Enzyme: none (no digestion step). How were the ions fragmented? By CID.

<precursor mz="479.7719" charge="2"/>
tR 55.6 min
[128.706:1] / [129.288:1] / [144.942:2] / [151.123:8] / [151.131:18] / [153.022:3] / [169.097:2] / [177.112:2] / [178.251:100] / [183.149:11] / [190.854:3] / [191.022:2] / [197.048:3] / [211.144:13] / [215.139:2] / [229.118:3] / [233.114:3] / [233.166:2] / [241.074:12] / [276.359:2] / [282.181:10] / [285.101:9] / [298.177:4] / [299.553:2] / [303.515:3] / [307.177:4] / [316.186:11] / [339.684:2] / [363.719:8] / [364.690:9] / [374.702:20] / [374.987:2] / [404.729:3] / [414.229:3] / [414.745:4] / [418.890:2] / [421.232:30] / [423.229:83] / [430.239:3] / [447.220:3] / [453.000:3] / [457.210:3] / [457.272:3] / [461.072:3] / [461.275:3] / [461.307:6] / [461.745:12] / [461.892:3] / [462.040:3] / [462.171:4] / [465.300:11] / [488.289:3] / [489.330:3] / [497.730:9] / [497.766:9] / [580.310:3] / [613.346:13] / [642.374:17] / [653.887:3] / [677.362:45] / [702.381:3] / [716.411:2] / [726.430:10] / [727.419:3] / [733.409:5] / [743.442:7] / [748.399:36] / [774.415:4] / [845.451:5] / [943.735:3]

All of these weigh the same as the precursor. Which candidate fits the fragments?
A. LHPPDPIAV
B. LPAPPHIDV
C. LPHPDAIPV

Answer: B (LPAPPHIDV).

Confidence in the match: 99%
Ions assigned:
| m/z | ion |
|---|---|
| 423.229 | y8^2+ |
| 677.362 | y6 |
| 748.399 | y7 |
| 421.232 | b8^2+ |
| 374.702 | y7^2+ |
| 211.144 | b2 |
| 613.346 | b6 |
| 183.149 | a2 |
| 726.430 | b7 |
| 282.181 | b3 |
| 363.719 | b7^2+ |
| 845.451 | y8 |
| 307.177 | b6^2+ |
| 414.229 | y8-H2O^2+ |
| 233.114 | y2 |
| 580.310 | y5 |
| 229.118 | int ID |
| 169.097 | int PA |